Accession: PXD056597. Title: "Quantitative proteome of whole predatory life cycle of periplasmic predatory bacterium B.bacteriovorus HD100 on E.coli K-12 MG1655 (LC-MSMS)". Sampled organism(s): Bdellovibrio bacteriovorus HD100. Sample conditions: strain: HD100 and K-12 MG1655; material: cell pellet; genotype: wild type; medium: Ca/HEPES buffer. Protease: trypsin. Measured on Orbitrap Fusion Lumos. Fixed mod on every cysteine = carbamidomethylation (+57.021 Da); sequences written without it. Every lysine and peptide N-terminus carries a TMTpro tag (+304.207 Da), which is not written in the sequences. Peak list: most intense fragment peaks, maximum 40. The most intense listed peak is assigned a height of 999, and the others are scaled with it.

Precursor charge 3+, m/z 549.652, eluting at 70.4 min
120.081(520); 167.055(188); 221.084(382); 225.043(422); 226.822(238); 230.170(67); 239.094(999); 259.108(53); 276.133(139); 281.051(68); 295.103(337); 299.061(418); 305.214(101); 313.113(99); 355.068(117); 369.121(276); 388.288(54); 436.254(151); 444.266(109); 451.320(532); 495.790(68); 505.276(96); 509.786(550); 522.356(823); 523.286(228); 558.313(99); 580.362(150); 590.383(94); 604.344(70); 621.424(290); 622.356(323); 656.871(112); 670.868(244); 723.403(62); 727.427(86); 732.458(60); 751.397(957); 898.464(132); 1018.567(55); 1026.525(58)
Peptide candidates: {"MSVEFQVAK": 0.99}
PTMs: only the fixed ones
Theoretical neutral mass: 1645.9359 Da
Intensity explained: 46%
Bond coverage: 8 of 8
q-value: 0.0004
Protein: Cytochrome c domain-containing protein (Bd2529, Q6MK81)
Precursor neutral mass: 1645.934 Da
Annotated peaks: 120.08 = immonium F | 276.13 = int FQ | 305.21 = whole tag | 436.25 = b1 | 451.32 = y1 | 505.28 = b2-H2O | 522.36 = y2 | 523.29 = b2 | 604.34 = b3-H2O | 621.42 = y3 | 622.36 = b3 | 723.40 = a4 | 732.46 = y4-NH3 | 751.40 = b4 | 898.46 = b5 | 1026.53 = b6